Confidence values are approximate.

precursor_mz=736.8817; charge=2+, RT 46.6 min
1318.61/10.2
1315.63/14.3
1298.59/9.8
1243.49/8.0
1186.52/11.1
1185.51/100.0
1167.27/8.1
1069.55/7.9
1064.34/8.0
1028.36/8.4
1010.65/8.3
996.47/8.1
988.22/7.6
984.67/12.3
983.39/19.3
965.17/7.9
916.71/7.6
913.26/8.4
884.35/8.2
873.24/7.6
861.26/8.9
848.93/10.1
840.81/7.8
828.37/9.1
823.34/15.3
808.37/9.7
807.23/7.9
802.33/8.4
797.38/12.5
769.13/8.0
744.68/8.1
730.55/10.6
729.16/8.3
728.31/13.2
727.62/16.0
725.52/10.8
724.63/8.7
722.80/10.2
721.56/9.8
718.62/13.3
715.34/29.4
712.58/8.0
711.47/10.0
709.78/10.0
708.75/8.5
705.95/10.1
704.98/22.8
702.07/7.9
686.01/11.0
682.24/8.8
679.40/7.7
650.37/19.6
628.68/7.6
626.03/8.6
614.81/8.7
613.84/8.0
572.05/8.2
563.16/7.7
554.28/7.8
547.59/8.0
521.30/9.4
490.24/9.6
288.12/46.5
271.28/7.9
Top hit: K(tmt)YEFGESDLR (75%)
Fragment assignments: 288.12 is y2 | 490.24 is y4 | 823.34 is y7 | 521.30 is b2 | 650.37 is b3 | 797.38 is b4 | 983.39 is b6 | 1185.51 is b8 | 1298.59 is b9 | 1186.52 is b8 M+1

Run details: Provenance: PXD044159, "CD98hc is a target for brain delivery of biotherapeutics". Sample source (organism): Homo sapiens. The study engineers an Fc-based transport vehicle binding CD98hc (SLC3A2) to carry antibodies across the blood-brain barrier, and characterises its kinetics and biodistribution in knock-in mice and cynomolgus monkeys. These runs are TMT-multiplexed proteomics of isolated brain vessels (capillaries), likely used to profile membrane transporter targets such as CD98hc at the blood-brain barrier. The runs are two TMT sets, each split into 8 high-pH fractions. The enzyme used for digestion was trypsin. The spectra come from Orbitrap Fusion, and fragmentation was by CID. Fragment tolerance: 0.5 m/z.